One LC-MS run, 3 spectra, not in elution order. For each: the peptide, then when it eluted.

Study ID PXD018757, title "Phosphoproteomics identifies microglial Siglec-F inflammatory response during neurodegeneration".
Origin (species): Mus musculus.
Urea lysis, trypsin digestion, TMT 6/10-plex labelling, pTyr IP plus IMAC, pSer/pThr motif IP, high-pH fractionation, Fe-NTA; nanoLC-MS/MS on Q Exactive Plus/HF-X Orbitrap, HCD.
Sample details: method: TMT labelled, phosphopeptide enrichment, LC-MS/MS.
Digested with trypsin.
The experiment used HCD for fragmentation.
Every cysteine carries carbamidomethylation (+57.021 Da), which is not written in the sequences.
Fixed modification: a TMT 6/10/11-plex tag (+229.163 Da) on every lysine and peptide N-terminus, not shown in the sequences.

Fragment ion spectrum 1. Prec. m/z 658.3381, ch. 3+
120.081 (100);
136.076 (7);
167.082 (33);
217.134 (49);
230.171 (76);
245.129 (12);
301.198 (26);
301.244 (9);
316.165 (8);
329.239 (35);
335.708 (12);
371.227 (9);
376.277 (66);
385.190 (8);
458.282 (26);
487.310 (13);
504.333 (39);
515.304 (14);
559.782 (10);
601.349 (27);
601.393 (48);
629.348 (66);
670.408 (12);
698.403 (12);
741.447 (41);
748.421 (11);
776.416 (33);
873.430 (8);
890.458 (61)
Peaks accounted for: y1 376.277 | y2 504.333 | y3 601.393 | y3^2+ 301.198 | b1 329.239 | b2 458.282 | b3 515.304 | b4 629.348 | b5 776.416 | b6 890.458 | y4-98 670.408 | y4-98^2+ 335.708 | y5-98 741.447 | y5-98^2+ 371.227 | b6-17 873.430 | a1 301.244 | a3 487.310 | a4 601.349 | a5 748.421 | int(PF-28) 217.134 | int(PF) 245.129 | int(PFA) 316.165 | immonium F 120.081 | cleaved tag 230.171
ID: VEGNFNPFAS[Phospho]PQK
Estimated probability: 99%
Other possibilities: nothing close
Eluted at 119.7 min

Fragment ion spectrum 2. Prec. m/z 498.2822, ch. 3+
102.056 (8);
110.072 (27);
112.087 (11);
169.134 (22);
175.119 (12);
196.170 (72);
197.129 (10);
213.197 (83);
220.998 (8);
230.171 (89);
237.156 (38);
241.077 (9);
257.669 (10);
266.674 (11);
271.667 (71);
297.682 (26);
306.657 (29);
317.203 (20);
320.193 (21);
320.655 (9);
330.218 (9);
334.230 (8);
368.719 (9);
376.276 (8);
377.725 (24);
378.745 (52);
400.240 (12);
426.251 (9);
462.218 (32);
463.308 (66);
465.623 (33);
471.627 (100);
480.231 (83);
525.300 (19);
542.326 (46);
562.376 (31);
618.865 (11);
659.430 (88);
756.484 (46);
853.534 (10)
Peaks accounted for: y1 376.276 | y2 463.308 | y3 562.376 | y4 659.430 | y4^2+ 330.218 | y5 756.484 | y5^2+ 378.745 | y6 853.534 | b1 317.203 | b2^2+ 237.156 | b3^2+ 320.655 | b3-98 542.326 | b3-98^2+ 271.667 | b4-98^2+ 320.193 | b5-98^2+ 368.719 | precursor-98^3+ 465.623 | int(PV-28) 169.134 | int(PV) 197.129 | immonium R-17 112.087 | cleaved tag 230.171
ID: SRS[Phospho]PPPVSK
Estimated probability: 99%
Other possibilities: nothing close
Eluted at 47.0 min

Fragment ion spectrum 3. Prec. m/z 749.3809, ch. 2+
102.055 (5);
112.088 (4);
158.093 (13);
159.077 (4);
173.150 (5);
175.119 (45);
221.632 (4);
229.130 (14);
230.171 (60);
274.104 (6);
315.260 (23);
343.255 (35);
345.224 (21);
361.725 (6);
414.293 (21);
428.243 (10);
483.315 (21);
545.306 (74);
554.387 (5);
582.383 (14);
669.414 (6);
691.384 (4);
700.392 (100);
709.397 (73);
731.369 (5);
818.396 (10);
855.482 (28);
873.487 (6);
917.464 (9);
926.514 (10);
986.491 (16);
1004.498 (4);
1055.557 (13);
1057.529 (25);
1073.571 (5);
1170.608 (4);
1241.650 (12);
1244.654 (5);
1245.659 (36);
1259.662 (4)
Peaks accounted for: y1 175.119 | y3 345.224 | y5 545.306 | y7 731.369 | y8 818.396 | y9 917.464 | b1 343.255 | b2 414.293 | y1-17 158.093 | y2-17 229.130 | y10-98 986.491 | y11-98 1057.529 | b3-98 483.315 | b4-98 582.383 | b5-98 669.414 | b7-98 855.482 | b8-98 926.514 | b9-98 1055.557 | a1 315.260 | precursor-98^2+ 700.392 | int(SA) 159.077 | int(SAD) 274.104 | immonium E 102.055 | immonium R-17 112.088 | cleaved tag 230.171
ID: LAS[Phospho]VSADAEVAR
Estimated probability: 99%
Other possibilities: nothing close
Eluted at 80.2 min